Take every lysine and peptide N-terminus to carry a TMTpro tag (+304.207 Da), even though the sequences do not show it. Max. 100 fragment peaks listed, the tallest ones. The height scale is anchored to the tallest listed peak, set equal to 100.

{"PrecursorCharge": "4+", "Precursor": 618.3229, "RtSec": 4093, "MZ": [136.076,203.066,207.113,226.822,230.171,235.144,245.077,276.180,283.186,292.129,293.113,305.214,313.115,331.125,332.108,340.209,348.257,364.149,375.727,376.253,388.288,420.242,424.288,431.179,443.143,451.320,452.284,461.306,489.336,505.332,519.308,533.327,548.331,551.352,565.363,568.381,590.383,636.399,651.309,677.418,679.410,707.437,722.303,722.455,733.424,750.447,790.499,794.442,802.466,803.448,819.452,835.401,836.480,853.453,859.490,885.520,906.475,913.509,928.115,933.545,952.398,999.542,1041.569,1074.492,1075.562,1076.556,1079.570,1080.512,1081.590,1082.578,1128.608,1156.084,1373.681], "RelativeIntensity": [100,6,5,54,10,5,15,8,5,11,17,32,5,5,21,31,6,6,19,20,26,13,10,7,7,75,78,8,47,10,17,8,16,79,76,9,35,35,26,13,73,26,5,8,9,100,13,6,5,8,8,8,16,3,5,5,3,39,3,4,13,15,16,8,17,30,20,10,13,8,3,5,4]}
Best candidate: FVQAYQSDEVYEAANK 0.99
PTMs: only the fixed ones | Elemental formula: C99[13C]14H170N22[15N]4O35 | Calculated mass: 2469.2673 Da | Error: -1.9 ppm | Cleavages seen: 13 of 15 | Neutral mass: 2469.262 Da | Residues whose order the peaks leave open: D8-V10
Peaks accounted for: 136.08 is immonium Y, 203.07 is internal SD, 245.08 is internal DE, 283.19 is y2^2+, 292.13 is internal YQ, 293.11 is internal YE, 305.21 is cleaved tag, 313.12 is internal QSD-H2O, 331.13 is internal QSD, 332.11 is internal SDE, 364.15 is internal YEA, 424.29 is a1, 431.18 is internal SDEV, 451.32 is y1, 452.28 is b1, 548.33 is y2-NH3, 551.35 is b2, 565.36 is y2, 636.40 is y3, 679.41 is b3, 707.44 is y4, 722.46 is a4, 733.42 is b4-NH3, 750.45 is b4, 819.45 is y5-NH3, 836.48 is y5, 885.52 is a5, 913.51 is b5, 999.54 is y6, 1041.57 is b6, 1081.59 is y7-NH3, 1128.61 is b7

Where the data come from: Enzyme: trypsin. The mass spectrometer was Orbitrap Fusion Lumos.